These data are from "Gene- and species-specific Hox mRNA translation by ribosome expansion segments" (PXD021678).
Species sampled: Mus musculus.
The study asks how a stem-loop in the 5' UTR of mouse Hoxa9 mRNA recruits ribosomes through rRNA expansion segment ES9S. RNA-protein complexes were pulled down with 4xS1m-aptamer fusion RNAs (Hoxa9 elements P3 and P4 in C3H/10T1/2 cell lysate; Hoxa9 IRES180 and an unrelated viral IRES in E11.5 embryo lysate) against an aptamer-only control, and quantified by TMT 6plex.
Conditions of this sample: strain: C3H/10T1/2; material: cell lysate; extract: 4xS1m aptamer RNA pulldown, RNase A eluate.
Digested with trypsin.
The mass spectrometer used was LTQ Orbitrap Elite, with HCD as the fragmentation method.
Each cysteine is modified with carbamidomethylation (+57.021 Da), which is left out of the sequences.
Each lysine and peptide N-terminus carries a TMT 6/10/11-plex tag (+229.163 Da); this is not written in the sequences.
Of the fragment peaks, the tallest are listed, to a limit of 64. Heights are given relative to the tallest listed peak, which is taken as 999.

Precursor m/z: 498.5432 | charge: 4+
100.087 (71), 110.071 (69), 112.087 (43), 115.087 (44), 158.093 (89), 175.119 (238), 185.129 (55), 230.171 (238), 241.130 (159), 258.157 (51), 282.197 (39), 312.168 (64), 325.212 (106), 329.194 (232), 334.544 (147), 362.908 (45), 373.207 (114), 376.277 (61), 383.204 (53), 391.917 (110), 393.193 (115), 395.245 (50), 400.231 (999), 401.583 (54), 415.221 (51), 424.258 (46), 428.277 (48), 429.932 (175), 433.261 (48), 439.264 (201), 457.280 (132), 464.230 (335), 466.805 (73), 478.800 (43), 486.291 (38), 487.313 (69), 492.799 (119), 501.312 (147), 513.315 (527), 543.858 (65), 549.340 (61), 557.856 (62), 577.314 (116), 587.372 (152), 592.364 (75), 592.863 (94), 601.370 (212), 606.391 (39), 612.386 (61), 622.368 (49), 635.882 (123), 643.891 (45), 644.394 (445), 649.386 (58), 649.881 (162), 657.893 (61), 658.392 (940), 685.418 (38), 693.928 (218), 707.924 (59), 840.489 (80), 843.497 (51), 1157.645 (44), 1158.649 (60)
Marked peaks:
immonium R-NH3	112.087
y1-NH3	158.093
y1	175.119
whole tag	230.171
y2-CH4SO	258.157
y3-CH4SO	329.194
b4(3+)	334.544
y3	393.193
y4-CH4SO	400.231
b3-NH3(2+)	428.277
b7(3+)	439.264
y4	464.230
b4-NH3(2+)	492.799
b4(2+)	501.312
y5-CH4SO	513.315
b5-NH3(2+)	549.340
b5(2+)	557.856
y5	577.314
b6-H2O(2+)	592.364
b6-NH3(2+)	592.863
b6(2+)	601.370
y6-CH4SO	612.386
b7-H2O(2+)	649.386
b7-NH3(2+)	649.881
b7(2+)	658.392
b8(2+)	707.924
Top hit: KREELSNVLAAM[Oxidation]R
Reliability: confident
Modifications: oxidation on M12; Elemental formula: C79[13C]8H153N23[15N]2O25S; Monoisotopic mass: 1990.1399 Da; Precursor mass error: +1.9 ppm; Bonds covered: 8 of 12; Measured neutral mass: 1990.144 Da